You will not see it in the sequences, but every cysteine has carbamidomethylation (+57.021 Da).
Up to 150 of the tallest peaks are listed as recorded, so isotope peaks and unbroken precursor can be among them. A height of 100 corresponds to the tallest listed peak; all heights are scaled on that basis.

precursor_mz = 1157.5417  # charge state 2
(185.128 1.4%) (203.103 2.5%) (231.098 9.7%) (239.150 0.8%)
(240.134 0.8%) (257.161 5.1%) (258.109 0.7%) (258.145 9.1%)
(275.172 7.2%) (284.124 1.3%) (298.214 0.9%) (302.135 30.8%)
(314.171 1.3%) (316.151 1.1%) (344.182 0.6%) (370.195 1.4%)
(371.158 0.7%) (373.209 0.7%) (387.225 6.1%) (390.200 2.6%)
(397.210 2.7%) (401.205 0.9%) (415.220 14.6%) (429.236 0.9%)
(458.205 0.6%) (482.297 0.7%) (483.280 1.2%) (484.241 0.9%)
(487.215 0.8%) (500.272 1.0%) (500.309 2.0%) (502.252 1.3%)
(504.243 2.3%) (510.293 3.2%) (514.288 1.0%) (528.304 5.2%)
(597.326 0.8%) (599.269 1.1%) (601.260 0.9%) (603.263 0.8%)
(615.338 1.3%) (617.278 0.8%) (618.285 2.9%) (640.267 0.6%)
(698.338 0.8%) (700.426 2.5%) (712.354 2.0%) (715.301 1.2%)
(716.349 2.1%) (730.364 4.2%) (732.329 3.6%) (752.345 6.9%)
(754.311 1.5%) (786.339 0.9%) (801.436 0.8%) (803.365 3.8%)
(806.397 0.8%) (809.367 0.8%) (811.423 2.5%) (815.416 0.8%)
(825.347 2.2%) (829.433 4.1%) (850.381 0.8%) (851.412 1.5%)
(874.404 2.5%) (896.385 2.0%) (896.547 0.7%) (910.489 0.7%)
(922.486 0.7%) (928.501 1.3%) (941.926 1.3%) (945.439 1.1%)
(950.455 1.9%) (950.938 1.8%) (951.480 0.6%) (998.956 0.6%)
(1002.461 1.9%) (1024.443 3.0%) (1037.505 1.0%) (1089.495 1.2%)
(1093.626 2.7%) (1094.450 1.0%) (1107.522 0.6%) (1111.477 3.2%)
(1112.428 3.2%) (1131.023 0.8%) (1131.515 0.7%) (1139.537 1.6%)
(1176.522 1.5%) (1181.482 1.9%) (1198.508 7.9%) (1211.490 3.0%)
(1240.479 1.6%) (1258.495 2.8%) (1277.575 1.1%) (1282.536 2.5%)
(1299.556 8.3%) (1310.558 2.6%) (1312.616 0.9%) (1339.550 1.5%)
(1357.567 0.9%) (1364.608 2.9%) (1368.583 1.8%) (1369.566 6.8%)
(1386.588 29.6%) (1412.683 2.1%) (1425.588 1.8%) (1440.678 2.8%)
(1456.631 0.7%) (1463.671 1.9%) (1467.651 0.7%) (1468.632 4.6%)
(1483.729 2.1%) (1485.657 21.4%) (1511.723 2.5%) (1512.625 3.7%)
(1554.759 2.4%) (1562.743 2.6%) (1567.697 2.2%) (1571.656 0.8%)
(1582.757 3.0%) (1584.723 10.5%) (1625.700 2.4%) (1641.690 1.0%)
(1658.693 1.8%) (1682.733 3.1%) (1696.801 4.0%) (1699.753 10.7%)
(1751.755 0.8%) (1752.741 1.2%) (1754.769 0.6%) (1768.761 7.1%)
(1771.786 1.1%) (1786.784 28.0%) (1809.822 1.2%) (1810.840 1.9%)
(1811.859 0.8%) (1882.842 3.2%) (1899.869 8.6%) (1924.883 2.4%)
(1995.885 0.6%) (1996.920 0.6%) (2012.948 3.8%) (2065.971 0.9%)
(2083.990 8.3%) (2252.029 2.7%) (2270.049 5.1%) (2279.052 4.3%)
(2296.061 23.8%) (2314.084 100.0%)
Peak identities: none
Possible peptides: unassigned

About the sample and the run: Sample organism: Saccharomyces cerevisiae. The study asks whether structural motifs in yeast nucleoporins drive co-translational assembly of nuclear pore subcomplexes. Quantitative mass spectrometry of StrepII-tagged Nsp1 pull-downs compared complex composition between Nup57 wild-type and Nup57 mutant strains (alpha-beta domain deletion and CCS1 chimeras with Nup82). Conditions of this sample: material: affinity pull-down eluate. Digest: trypsin. Measured on Orbitrap Fusion Lumos. Note that fragments of known charge are reported as if singly charged.